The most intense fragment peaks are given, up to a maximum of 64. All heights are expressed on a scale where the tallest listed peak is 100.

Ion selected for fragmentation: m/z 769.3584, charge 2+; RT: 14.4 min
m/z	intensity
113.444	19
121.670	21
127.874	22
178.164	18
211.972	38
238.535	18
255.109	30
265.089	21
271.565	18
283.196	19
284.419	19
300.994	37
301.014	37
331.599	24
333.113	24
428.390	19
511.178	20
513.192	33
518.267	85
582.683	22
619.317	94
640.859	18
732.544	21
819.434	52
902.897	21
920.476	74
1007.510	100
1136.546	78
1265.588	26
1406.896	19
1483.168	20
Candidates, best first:
1) GNTEESTK(+72.02)TGSAGAR (very likely)
Calculated mass: 1536.7016 Da
Error: +0.4 ppm
Explained intensity: 54%
Bond coverage: 7 of 14
Measured neutral mass: 1536.702 Da
Order not fixed by the main ion series: G1-T3, G10-R15
Fragment assignments: {"518.267": "y6", "619.317": "y7 +T", "819.434": "y8 +K(+72.02)", "920.476": "y9 +T", "1007.510": "y10 +S", "1136.546": "y11 +E", "1265.588": "y12 +E", "255.109": "b3-H2O", "513.192": "b5-H2O"}

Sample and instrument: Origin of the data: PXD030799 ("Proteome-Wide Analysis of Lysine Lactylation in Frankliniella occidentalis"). Species: Frankliniella sp. BIOUG14947-G11. Cleavage enzyme: trypsin. Spectra were recorded on Q Exactive HF using HCD fragmentation.